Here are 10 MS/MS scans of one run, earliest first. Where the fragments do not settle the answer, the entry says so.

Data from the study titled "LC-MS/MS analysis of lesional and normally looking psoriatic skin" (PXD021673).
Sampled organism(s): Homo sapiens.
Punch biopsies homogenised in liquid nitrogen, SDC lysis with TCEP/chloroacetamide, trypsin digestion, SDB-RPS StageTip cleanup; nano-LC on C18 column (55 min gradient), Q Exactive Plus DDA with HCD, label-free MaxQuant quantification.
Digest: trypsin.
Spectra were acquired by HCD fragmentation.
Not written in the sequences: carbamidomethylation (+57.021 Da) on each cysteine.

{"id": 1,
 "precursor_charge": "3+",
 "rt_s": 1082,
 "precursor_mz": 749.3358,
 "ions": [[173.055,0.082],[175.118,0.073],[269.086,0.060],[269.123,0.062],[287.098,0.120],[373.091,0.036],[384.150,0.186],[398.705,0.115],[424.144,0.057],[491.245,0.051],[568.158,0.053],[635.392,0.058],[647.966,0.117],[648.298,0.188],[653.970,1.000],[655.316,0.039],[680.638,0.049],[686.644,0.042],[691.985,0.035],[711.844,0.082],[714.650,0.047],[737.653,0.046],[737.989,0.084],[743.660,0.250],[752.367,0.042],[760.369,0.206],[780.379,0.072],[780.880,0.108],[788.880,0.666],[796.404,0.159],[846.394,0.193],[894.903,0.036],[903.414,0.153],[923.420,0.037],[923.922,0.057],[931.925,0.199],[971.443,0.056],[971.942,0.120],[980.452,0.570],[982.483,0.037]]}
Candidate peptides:
- DGNPGNDGPP[Oxidation]GRDGQP[Oxidation]GHKGER | 70%
Neutral mass: 2244.986 Da
Ions assigned: {"y1": 175.118, "y7": 796.404, "y7++": 398.705, "y9++": 491.245, "y12++": 655.316, "y13++": 711.844, "y14++": 760.369, "y15++": 788.880, "y16++": 846.394, "y17++": 903.414, "y18++": 931.925, "y19++": 980.452, "y19+++": 653.970, "y20+++": 691.985, "b2": 173.055, "b3": 287.098, "b4": 384.150, "y17-NH3++": 894.903, "y18-NH3++": 923.420, "y19-H2O++": 971.443, "b3-H2O": 269.086, "b5-NH3": 424.144, "p-NH3+++": 743.660, "internal GNP": 269.123, "y18-NH3++ iso1": 923.922, "y19-H2O++ iso1": 971.942}

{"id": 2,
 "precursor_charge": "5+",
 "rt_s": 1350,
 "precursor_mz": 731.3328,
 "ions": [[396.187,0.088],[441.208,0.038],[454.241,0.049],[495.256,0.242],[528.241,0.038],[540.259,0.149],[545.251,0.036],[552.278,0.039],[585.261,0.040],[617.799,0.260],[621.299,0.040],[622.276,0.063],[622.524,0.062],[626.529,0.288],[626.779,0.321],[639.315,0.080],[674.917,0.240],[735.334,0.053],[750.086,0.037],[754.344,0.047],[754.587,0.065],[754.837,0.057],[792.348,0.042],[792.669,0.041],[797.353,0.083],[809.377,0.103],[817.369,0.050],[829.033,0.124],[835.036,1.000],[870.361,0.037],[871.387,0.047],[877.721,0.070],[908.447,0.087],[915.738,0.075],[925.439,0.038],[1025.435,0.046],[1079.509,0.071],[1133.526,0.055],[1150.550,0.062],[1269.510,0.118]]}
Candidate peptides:
- GPP[Oxidation]GAVGSP[Oxidation]GVNGAP[Oxidation]GEAGRDGNP[Oxidation]GNDGPP[Oxidation]GRDGQP[Oxidation]GHK | 35%
Neutral mass: 3651.628 Da
Ions assigned: {"y4": 454.241, "y7": 754.344, "y12++": 617.799, "y16++": 817.369, "y16+++": 545.251, "y22+++": 735.334, "y24+++": 797.353, "y25+++": 835.036, "y27+++": 877.721, "y28+++": 915.738, "b5": 396.187, "b6": 495.256, "b7": 552.278, "b8": 639.315, "b10": 809.377, "b11": 908.447, "b13": 1079.509, "b14": 1150.550, "b8-H2O": 621.299, "b14-NH3": 1133.526, "internal P[Oxidation]GVNG": 441.208}

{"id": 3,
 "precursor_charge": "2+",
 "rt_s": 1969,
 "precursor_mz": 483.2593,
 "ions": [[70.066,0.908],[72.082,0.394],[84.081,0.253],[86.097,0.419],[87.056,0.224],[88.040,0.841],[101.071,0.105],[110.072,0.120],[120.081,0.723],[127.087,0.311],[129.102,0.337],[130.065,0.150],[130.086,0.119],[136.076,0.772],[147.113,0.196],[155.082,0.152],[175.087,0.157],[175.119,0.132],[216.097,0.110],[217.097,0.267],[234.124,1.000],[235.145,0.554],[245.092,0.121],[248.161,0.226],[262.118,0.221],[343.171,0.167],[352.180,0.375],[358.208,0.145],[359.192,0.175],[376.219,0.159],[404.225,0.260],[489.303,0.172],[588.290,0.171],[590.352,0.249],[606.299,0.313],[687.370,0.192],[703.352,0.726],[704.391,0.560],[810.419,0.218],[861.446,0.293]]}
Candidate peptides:
- NFNTLQTK | 90%
Error: +6.5 ppm
Share of listed intensity explained: 43%
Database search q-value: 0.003
Neutral mass: 964.504 Da
Ions assigned: {"y1": 147.113, "y2": 248.161, "y3": 376.219, "y4": 489.303, "y5": 590.352, "y6": 704.391, "b2": 262.118, "y1-H2O": 129.102, "y1-NH3": 130.086, "y3-H2O": 358.208, "y3-NH3": 359.192, "y6-NH3": 687.370, "b2-NH3": 245.092, "a1": 87.056, "a2": 234.124, "Imm-K-NH3": 84.081, "Imm-L/I": 86.097, "Imm-Q": 101.071, "Imm-F": 120.081}

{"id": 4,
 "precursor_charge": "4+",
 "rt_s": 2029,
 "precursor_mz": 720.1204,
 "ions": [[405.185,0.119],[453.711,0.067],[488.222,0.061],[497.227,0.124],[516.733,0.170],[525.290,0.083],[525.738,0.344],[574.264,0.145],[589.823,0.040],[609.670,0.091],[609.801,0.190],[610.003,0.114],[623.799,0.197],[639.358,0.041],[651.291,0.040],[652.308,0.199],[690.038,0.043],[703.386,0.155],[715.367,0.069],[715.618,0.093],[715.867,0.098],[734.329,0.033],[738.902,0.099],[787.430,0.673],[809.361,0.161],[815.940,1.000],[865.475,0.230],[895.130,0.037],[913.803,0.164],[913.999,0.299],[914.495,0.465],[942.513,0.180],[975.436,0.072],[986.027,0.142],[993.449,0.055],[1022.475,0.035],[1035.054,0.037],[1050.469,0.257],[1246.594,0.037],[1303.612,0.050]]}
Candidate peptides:
- HGNRGETGPSGPVGPAGAVGPRGPSGPQGIR with an M+1 precursor | 90%
Share of listed intensity explained: 96%
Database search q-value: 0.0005
Neutral mass: 2876.452 Da (M+1 peak)
Ions assigned: {"y12++": 589.823, "y13++": 639.358, "y15++": 703.386, "y16++": 738.902, "y17++": 787.430, "y17+++": 525.290, "y18++": 815.940, "y19++": 865.475, "y20++": 913.999, "y20+++": 609.670, "y21++": 942.513, "y22++": 986.027, "y23+++": 690.038, "y30+++": 913.803, "b6": 651.291, "b8": 809.361, "b8++": 405.185, "b9++": 453.711, "b10": 993.449, "b10++": 497.227, "b11": 1050.469, "b11++": 525.738, "b12++": 574.264, "b13": 1246.594, "b13++": 623.799, "b14": 1303.612, "b14++": 652.308, "b7-H2O": 734.329, "b10-H2O": 975.436, "b10-H2O++": 488.222, "b11-H2O++": 516.733, "a11": 1022.475, "p-H2O++++": 715.367, "p-NH3++++": 715.618, "y20+++ iso1": 610.003, "p-NH3++++ iso1": 715.867, "y20++ iso1": 914.495}

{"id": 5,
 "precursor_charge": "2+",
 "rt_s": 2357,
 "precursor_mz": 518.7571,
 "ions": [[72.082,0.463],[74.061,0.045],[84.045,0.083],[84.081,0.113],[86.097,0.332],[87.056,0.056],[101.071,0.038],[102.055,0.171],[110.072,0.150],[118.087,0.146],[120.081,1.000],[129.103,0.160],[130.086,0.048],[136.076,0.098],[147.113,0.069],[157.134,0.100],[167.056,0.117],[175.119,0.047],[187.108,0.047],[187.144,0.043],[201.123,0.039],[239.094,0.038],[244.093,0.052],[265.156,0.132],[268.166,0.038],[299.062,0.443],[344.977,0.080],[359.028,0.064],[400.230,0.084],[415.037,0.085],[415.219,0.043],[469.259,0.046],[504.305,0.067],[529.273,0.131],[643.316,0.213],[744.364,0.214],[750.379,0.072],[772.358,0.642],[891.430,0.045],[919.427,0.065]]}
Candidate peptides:
- RTAAENEFV | 99%
Error: +1.1 ppm
Share of listed intensity explained: 60%
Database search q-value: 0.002
Neutral mass: 1035.500 Da
Ions assigned: {"y1": 118.087, "y2": 265.156, "b4": 400.230, "b5": 529.273, "b6": 643.316, "b7": 772.358, "b8": 919.427, "a7": 744.364, "a8": 891.430, "internal EN": 244.093, "Imm-V": 72.082, "Imm-T": 74.061, "Imm-E-H2O": 84.045, "Imm-N": 87.056, "Imm-E": 102.055, "Imm-F": 120.081}

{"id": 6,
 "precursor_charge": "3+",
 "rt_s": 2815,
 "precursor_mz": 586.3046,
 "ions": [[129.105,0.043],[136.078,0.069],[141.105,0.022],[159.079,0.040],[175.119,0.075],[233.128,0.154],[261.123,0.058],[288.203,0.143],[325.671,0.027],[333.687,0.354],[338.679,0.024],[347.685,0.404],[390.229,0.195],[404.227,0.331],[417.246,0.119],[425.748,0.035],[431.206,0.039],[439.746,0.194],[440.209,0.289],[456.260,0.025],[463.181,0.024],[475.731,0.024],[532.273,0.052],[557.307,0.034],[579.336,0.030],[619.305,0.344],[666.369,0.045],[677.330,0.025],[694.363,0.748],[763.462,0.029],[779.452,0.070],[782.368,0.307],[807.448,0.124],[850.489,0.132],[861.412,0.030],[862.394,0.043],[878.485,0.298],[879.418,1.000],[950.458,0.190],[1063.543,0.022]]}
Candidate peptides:
- DALRTHLAPYSDELR | 99%
Error: +0.9 ppm
Share of listed intensity explained: 88%
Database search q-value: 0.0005
Neutral mass: 1755.892 Da
Ions assigned: {"y1": 175.119, "y2": 288.203, "y3": 417.246, "y4": 532.273, "y5": 619.305, "y6": 782.368, "y7": 879.418, "y7++": 440.209, "y8": 950.458, "y8++": 475.731, "y9": 1063.543, "b4": 456.260, "b5": 557.307, "b6": 694.363, "b6++": 347.685, "b7": 807.448, "b7++": 404.227, "b8": 878.485, "b8++": 439.746, "y7-H2O": 861.412, "y7-NH3": 862.394, "y7-H2O++": 431.206, "b6-NH3": 677.330, "b6-H2O++": 338.679, "a2": 159.079, "a6": 666.369, "a7": 779.452, "a8": 850.489, "internal PY-CO": 233.128, "internal PY": 261.123, "internal PYSD": 463.181, "Imm-Y": 136.078}

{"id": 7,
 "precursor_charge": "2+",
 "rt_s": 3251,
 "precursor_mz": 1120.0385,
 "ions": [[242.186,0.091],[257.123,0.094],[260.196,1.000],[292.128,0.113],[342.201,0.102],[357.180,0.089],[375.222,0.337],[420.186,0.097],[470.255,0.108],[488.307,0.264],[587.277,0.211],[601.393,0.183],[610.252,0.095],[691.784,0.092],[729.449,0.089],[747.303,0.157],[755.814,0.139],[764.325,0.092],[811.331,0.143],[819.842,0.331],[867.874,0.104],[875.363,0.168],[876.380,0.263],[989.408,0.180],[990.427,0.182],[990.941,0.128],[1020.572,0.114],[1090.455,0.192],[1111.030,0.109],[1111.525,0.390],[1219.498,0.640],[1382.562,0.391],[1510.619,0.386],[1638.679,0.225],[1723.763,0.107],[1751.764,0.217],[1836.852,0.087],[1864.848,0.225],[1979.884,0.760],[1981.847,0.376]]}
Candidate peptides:
- RAETECQNTEYQQLLDIK | 99%
Error: +1.7 ppm
Share of listed intensity explained: 89%
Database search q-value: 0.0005
Neutral mass: 2238.062 Da
Ions assigned: {"y2": 260.196, "y3": 375.222, "y4": 488.307, "y5": 601.393, "y6": 729.449, "y8": 1020.572, "b5": 587.277, "b6": 747.303, "b7": 875.363, "b8": 989.408, "b9": 1090.455, "b10": 1219.498, "b10++": 610.252, "b11": 1382.562, "b11++": 691.784, "b12": 1510.619, "b12++": 755.814, "b13": 1638.679, "b13++": 819.842, "b14": 1751.764, "b14++": 876.380, "b15": 1864.848, "b16": 1979.884, "y2-H2O": 242.186, "b13-NH3++": 811.331, "b14-NH3++": 867.874, "a14": 1723.763, "a15": 1836.852, "p-H2O++": 1111.030, "p-NH3++": 1111.525, "internal QQ": 257.123, "internal YQ": 292.128, "internal LLD": 342.201, "internal YQQ": 420.186}

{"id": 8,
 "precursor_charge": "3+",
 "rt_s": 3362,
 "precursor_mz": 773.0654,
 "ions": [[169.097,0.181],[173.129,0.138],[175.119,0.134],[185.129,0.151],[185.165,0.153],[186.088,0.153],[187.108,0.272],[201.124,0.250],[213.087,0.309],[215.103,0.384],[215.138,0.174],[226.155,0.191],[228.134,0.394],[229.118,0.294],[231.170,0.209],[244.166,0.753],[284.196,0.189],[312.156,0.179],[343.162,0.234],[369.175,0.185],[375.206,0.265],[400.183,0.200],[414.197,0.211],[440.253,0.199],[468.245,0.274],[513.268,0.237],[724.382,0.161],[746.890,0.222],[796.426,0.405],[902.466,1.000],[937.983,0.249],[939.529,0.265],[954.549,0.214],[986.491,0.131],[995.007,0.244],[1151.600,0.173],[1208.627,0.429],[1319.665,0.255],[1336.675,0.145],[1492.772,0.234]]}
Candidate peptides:
- VDINAPDVGVQGPDWHLKMPK with an M+1 precursor | 99%
Share of listed intensity explained: 82%
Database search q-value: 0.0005
Neutral mass: 2316.174 Da (M+1 peak)
Ions assigned: {"y2": 244.166, "y3": 375.206, "y7": 939.529, "y9": 1151.600, "y10": 1208.627, "y11": 1336.675, "y13": 1492.772, "y13++": 746.890, "y14++": 796.426, "y16++": 902.466, "y17++": 937.983, "y18++": 995.007, "b2": 215.103, "b5": 513.268, "y2-H2O": 226.155, "y11-NH3": 1319.665, "y18-NH3++": 986.491, "a2": 187.108, "internal AP": 169.097, "internal NA": 186.088, "internal DI-CO": 201.124, "internal PD": 213.087, "internal IN": 228.134, "internal DI": 229.118, "internal PDV": 312.156, "internal DIN": 343.162, "internal PDVG": 369.175, "internal DINA": 414.197, "internal PDVGV": 468.245}

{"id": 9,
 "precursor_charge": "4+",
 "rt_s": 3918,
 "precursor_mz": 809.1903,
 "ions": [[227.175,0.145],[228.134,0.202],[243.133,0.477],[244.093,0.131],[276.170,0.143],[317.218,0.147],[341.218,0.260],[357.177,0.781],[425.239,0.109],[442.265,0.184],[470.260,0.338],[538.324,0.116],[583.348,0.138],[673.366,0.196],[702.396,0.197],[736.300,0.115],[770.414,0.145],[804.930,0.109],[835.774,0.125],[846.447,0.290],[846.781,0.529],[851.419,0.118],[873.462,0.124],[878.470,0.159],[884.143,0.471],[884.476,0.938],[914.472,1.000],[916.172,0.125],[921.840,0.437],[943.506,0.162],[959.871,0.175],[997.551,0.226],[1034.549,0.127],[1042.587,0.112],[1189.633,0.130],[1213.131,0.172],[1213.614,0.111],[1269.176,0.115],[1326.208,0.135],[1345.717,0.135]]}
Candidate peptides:
- LENLLLLDLQHN[Deamidated]RLSDGVFKPDTFHGLK | 35%
- LENLLLLDLQ[Deamidated]HNRLSDGVFKPDTFHGLK | 30%
- LENLLLLDLQHNRLSDGVFKPDTFHGLK with an M+1 precursor | 25%
Neutral mass: 3232.732 Da
Ions assigned, assuming the first: {"y3": 317.218, "y6": 702.396, "y8": 914.472, "y9": 1042.587, "y10": 1189.633, "y12": 1345.717, "y12++": 673.366, "y21++": 1213.131, "y22+++": 846.781, "y23++": 1326.208, "y23+++": 884.476, "y25+++": 959.871, "b2": 243.133, "b3": 357.177, "b4": 470.260, "b5": 583.348, "b23+++": 878.470, "a4": 442.265, "p-NH3++++": 804.930, "internal LL": 227.175, "internal NL": 228.134, "internal EN": 244.093, "internal FK": 276.170, "internal NLL": 341.218}

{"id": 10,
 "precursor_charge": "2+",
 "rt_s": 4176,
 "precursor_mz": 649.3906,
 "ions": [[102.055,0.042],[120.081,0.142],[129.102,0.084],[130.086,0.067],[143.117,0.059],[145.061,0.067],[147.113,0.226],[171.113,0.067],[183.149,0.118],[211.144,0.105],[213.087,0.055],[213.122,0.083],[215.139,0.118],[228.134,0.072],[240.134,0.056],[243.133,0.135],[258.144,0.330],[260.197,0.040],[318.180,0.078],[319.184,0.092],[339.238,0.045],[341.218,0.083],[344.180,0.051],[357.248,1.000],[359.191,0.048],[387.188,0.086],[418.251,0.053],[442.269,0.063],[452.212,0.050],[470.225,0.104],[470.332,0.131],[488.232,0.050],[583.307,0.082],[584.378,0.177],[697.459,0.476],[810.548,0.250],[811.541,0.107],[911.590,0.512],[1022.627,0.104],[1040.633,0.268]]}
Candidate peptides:
- SGLETLLNIPIK | 99%
Error: +1.0 ppm
Share of listed intensity explained: 87%
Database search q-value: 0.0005
Neutral mass: 1296.767 Da
Ions assigned: {"y1": 147.113, "y2": 260.197, "y3": 357.248, "y4": 470.332, "y5": 584.378, "y6": 697.459, "y7": 810.548, "y8": 911.590, "y9": 1040.633, "b2": 145.061, "b3": 258.144, "b4": 387.188, "b5": 488.232, "y1-H2O": 129.102, "y1-NH3": 130.086, "y3-H2O": 339.238, "y9-H2O": 1022.627, "b3-H2O": 240.134, "b5-H2O": 470.225, "b6-H2O": 583.307, "a4": 359.191, "internal GL-CO": 143.117, "internal GL": 171.113, "internal IP-CO": 183.149, "internal IP": 211.144, "internal TL": 215.139, "internal LN": 228.134, "internal LE": 243.133, "internal LLN": 341.218, "internal LET": 344.180, "Imm-E": 102.055}